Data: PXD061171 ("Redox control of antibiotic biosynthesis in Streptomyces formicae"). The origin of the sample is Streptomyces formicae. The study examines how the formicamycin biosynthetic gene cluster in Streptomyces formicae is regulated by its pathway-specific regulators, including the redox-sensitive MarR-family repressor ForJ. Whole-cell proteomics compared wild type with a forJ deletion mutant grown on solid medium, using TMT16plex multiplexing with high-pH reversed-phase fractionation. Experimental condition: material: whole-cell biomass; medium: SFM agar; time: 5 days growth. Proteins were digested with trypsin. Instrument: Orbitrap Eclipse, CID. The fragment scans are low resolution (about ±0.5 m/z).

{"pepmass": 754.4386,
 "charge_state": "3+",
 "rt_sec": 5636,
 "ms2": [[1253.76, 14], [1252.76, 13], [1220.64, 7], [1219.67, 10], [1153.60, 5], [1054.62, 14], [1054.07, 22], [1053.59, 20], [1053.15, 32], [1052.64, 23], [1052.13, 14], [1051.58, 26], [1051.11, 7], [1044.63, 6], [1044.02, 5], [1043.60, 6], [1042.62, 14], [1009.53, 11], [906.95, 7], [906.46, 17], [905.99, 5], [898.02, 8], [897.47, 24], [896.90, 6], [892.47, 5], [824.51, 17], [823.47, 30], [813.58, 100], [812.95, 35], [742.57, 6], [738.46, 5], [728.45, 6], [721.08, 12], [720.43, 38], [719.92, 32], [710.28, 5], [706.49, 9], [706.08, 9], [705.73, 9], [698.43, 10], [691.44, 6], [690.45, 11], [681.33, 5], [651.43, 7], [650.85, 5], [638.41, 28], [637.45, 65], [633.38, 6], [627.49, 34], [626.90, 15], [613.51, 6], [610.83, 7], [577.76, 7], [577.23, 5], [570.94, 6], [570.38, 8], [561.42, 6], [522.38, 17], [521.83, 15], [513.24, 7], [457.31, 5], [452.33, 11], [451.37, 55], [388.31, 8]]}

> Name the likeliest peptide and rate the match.
* (tmtpro)-RPLLEEPLWADWK(tmtpro) [confident, 99%]

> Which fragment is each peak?
451.37: y(1)
637.45: y(2)
823.47: y(4)
1009.53: y(5)
1219.67: y(7)
457.31: b(5) 2+
1042.62: b(6)
521.83: b(6) 2+
570.38: b(7) 2+
1252.76: b(8)
626.90: b(8) 2+
719.92: b(9) 2+
812.95: b(11) 2+
906.46: b(12) 2+
897.47: b(12)-NH3 2+ or b(12)-H2O 2+
452.33: y(1) isotope
638.41: y(2) isotope
824.51: y(4) isotope
1043.60: b(6) isotope
1220.64: y(7) isotope

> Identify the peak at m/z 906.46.
Ion: b(12) 2+. m/z: 906.46. Corresponds to the first 12 residues (RPLLEEPLWADW), charge 2+.

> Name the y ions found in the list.
y1, y2, y4, y5 and y7.

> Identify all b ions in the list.
b5, b6, b7, b8, b9, b11 and b12.

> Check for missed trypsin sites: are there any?
Zero missed sites.